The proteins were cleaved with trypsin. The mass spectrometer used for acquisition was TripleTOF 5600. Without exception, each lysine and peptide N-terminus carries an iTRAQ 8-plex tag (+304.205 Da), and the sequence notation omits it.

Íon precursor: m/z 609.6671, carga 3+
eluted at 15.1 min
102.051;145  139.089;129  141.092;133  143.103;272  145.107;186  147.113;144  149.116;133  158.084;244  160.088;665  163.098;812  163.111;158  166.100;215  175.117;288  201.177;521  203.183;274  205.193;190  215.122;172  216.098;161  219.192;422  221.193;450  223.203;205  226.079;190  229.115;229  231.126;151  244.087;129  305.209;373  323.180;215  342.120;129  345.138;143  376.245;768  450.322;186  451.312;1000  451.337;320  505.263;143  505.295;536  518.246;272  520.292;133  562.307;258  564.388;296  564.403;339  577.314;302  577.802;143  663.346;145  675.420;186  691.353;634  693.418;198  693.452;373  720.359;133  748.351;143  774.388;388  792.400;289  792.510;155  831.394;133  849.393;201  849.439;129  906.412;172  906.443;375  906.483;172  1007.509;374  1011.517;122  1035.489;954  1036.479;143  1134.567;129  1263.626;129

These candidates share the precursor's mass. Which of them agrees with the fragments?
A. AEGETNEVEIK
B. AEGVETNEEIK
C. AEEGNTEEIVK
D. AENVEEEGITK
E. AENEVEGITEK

Pick A, AEGETNEVEIK. How many b and y ions does each candidate match? 12 for A, 7 for B, 7 for C, 3 for D and 3 for E.

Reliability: confident, 99%
Fragment annotation:
ion	m/z
y1	451.312
b7	1035.489
b1	376.245
b4	691.353
b2	505.295
b5-18	774.388
b6	906.443
whole tag	305.209
y3	693.452
y2	564.403
b5	792.400
b3	562.307
y4	792.510
internal ETN	345.138
b8	1134.567